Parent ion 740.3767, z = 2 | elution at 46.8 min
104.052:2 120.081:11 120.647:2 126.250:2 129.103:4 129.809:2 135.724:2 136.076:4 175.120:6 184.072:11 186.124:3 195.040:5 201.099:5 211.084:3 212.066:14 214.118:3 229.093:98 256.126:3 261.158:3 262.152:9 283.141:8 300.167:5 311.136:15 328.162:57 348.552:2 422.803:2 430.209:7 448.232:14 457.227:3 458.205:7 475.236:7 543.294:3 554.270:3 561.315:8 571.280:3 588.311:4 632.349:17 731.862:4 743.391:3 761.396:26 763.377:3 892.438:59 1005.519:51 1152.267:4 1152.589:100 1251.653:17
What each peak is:
  175.12 y1 +R
  262.15 y2 +S
  448.23 y3 +W
  561.32 y4 +L
  632.35 y5 +A
  761.40 y6 +E
  892.44 y7 +M
  1005.52 y8 +L
  1152.59 y9 +F
  1251.65 y10 +V
  229.09 b2 +NN
  328.16 b3 +V
  475.24 b4 +F
  588.31 b5 +L
  743.39 y6-H2O
  211.08 b2-H2O
  212.07 b2-NH3
  311.14 b3-NH3
  458.21 b4-NH3
  201.10 a2
  300.17 a3
  731.86 prec-NH3 2+
  186.12 NV-CO internal
  214.12 NV internal
  261.16 FL internal
  104.05 imm. M
  120.08 imm. F
Candidate: NNVFLMEALWSR - 99%
PTMs: none | Chemical formula: C67H102N18O18S | Precursor error: +3.3 ppm | Share of listed intensity explained: 88% | Species: Cellulophaga lytica | Precursor neutral mass: 1478.739 Da | Stretches of unproven order: none

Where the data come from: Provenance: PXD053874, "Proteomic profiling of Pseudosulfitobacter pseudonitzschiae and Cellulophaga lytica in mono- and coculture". Species listed for the study: Cellulophaga lytica and Pseudosulfitobacter pseudonitzschiae. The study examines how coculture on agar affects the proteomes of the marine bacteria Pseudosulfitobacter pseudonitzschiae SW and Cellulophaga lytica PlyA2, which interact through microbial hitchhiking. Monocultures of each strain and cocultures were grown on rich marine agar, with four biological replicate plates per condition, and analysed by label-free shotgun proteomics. The peptides come from proteins digested with trypsin. MS/MS on Orbitrap Exploris 480, fragmentation by HCD.